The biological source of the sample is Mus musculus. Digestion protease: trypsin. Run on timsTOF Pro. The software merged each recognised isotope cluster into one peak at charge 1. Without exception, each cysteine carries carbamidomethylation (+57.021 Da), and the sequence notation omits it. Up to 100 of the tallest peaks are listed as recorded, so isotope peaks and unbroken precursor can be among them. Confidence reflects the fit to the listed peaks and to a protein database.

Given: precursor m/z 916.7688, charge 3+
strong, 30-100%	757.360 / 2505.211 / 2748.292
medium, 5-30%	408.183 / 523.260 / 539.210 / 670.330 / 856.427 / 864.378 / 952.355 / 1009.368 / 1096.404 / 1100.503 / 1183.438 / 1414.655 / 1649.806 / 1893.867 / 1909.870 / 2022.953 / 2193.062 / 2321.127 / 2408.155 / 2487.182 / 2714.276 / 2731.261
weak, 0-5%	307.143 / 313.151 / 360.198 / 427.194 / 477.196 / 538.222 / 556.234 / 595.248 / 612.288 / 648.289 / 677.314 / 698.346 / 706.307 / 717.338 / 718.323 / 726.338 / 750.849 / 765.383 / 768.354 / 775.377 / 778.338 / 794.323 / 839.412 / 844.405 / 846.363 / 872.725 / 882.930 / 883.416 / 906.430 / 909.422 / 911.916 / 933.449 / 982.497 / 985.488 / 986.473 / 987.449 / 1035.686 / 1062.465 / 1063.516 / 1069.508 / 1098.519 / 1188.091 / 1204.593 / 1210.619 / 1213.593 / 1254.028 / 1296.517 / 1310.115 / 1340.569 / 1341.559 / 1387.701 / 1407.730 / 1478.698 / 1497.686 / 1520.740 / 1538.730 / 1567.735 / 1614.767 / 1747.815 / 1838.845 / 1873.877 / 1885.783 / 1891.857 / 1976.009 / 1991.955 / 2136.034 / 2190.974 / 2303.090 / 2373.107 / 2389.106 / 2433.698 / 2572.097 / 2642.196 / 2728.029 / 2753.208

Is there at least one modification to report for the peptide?
Modified: yes (deamidation on N13).

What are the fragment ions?
360.198 -> y3 +ANR | 523.260 -> y4 +Y | 670.330 -> y5 +F | 757.360 -> y6 +S | 856.427 -> y7 +V | 985.488 -> y8 +E | 1100.503 -> y9 +D | 1213.593 -> y10 +I | 1414.655 -> y13 +GGS | 911.916 -> y17++ | 1909.870 -> y18 +S | 2022.953 -> y19 +I | 2136.034 -> y20 +L | 2193.062 -> y21 +G | 2321.127 -> y22 +Q | 2408.155 -> y23 +S | 1204.593 -> y23++ | 2505.211 -> y24 +P | 1310.115 -> y25++ +N | 556.234 -> b5 | 726.338 -> b7 +GL | 839.412 -> b8 +I | 1063.516 -> b10 +SH | 768.354 -> b16++ | 1991.955 -> b20 | 2389.106 -> b23 +SFY | 1891.857 -> y18-H2O | 2303.090 -> y22-H2O | 2487.182 -> y24-H2O | 538.222 -> b5-H2O | 539.210 -> b5-NH3 | 595.248 -> b6-H2O | 909.422 -> b9-NH3 | 987.449 -> b20-H2O++ | 313.151 -> a3 | 698.346 -> a7 | 2748.292 -> precursor | 427.194 -> internal-NPSQ

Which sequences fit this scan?
ENPSQGLISHVGN(deam)GGSIDEVSFYANR (95%)

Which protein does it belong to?
A-kinase anchor protein 3 (Akap3, O88987), residues 106 to 131.

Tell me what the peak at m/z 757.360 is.
The ion at m/z 757.360 is y6, corresponding to the last 6 residues (SFYANR), charge 1+.

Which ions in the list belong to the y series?
y3, y4, y5, y6, y7, y8, y9, y10, y13, y17, y18, y19, y20, y21, y22, y23, y24 and y25.

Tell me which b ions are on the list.
b5, b7, b8, b10, b16, b20 and b23.